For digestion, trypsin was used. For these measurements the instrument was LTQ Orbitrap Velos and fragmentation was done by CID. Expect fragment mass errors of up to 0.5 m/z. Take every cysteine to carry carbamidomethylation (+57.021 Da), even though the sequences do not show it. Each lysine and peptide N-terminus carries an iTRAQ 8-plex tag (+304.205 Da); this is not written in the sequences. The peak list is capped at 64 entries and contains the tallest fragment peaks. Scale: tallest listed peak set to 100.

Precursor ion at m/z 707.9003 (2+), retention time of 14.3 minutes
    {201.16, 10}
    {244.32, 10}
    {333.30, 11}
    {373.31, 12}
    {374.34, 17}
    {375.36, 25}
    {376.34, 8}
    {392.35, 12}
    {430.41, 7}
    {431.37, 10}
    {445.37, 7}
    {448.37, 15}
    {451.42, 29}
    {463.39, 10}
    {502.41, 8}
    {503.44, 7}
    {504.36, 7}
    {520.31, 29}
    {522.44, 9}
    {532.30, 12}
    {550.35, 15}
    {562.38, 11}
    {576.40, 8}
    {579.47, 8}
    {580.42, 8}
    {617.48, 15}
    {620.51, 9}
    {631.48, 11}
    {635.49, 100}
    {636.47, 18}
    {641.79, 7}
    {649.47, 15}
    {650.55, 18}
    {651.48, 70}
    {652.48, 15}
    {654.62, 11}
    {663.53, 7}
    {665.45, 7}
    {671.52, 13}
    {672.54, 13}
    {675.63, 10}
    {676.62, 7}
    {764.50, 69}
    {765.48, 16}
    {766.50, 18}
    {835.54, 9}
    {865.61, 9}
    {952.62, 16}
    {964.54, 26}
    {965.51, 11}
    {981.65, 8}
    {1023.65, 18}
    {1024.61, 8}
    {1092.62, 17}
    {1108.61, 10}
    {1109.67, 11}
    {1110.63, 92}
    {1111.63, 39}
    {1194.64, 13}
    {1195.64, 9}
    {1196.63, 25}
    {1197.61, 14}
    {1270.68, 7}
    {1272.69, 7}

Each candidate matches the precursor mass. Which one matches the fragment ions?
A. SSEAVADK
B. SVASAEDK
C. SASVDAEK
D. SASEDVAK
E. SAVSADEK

Best fit: C
The b and y ions that match come to 4 for A, 7 for B, 14 for C, 9 for D and 11 for E.

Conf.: 0.99
Fragment assignments:
ion	m/z
b1	392.35
b2-H2O	445.37
y1	451.42
b2	463.39
a3	522.44
b3-H2O	532.30
b3	550.35
y2-H2O	562.38
y2	580.42
b4-H2O	631.48
b4	649.47
y3	651.48
y3 isotope	652.48
b5	764.50
b5 isotope	765.48
y4	766.50
b6	835.54
y5	865.61
y6	952.62
b7	964.54
b7 isotope	965.51
y7	1023.65
y7 isotope	1024.61